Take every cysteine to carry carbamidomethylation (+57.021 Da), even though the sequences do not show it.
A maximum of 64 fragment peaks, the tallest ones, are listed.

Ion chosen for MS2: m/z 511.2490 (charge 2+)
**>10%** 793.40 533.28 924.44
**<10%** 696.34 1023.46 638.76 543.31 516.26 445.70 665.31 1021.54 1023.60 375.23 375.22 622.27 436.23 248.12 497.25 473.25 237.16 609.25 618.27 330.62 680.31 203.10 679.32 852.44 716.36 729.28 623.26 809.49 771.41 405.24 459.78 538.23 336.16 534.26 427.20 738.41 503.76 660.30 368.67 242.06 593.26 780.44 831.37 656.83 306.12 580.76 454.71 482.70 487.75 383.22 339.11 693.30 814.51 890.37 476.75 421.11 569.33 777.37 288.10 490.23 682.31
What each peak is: 436.23 y3 | 516.26 y4-NH3 | 533.28 y4 | 679.32 y5-NH3 | 696.34 y5 | 793.40 y6 | 924.44 y7
Proposed sequence: PMPYPNFR [almost certain]
PTMs: none | Elemental formula: C48H68N12O11S | Matched intensity: 60% | Bonds covered: 5 of 7 | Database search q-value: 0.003 | Species: Akkermansia muciniphila | Precursor neutral mass: 1020.483 Da

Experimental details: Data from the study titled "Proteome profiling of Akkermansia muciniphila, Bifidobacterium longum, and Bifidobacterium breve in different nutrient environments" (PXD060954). organism=Akkermansia muciniphila ATCC BAA-835. Sample conditions: strain: ATCC BAA-835; treatment: monoculture; medium: BHI base medium; material: cell pellet; time: 24 h. For digestion, trypsin was used. Acquisition instrument: timsTOF Pro.